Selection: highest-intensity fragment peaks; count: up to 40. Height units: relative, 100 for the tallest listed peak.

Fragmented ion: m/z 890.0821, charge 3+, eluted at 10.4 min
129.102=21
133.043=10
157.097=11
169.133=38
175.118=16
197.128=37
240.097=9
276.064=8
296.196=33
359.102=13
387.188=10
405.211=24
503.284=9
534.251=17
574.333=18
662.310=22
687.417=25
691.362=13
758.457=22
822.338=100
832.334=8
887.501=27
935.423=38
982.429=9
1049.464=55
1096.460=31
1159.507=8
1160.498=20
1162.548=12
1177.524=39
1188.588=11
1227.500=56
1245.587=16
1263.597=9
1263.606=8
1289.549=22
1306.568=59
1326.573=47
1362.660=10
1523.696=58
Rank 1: KVQAFLAEC[Carbamidomethyl]DTVEQNIC[Carbamidomethyl]QETER, 0.99
Mods: carbamidomethylation on C9 and carbamidomethylation on C17 | Bonds covered: 15 of 21 | Neutral mass: 2667.224 Da
Peak identities: y_6 at 822.338; y_10 at 1306.568; y_8 at 1049.464; y_9 at 1177.524; y_7 at 935.423; b_8 at 887.501; b_6 at 687.417; y_3 at 405.211; b_7 at 758.457; y_5 at 662.310; y_10-NH3 at 1289.549; y_9-NH3 at 1160.498; b_5 at 574.333; y_4 at 534.251; b_11-H2O at 1245.587; y_1 at 175.118; b_10 at 1162.548; C(cam) immonium at 133.043; b_12 at 1362.660; y_9-H2O at 1159.507; internal-C[Carbamidomethyl]D at 276.064; b_11 at 1263.606

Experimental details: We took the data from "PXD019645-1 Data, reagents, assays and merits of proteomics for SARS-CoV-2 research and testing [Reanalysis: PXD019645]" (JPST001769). Proteolysis: trypsin. Recorded on Orbitrap Fusion Lumos.